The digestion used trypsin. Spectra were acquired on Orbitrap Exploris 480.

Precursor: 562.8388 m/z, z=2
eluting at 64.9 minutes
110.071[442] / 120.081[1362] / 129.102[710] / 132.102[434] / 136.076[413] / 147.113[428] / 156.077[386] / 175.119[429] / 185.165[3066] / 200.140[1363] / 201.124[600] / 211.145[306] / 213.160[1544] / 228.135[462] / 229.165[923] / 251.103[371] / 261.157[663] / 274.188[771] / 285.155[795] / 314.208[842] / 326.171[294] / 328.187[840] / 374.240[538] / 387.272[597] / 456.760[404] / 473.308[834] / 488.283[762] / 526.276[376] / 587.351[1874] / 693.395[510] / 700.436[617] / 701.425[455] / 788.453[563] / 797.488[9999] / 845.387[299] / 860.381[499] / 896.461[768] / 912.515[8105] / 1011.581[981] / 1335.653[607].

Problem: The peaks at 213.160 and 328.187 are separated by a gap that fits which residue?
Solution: Between the peaks lies a gap of 115.027, matching aspartate (D), for which the residue mass is 115.027.

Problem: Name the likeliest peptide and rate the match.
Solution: IVDPIVELAR
How sure: very strong
Other possibilities: -

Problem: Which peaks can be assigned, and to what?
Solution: y1+ = 175.119 | y4+ = 488.283 | y5+ = 587.351 | y6+ = 700.436 | y7+ = 797.488 | y8+ = 912.515 | y8++ = 456.760 | y9+ = 1011.581 | b2+ = 213.160 | b3+ = 328.187 | a2+ = 185.165 | int. PI = 211.145 | int. DPI = 326.171

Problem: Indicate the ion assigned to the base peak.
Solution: m/z 797.488 is y7+: the last 7 residues (PIVELAR), charge 1+.

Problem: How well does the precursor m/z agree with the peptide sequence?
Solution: Expected m/z 562.8373; deviation +2.6 ppm.

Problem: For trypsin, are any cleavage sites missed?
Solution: It has none.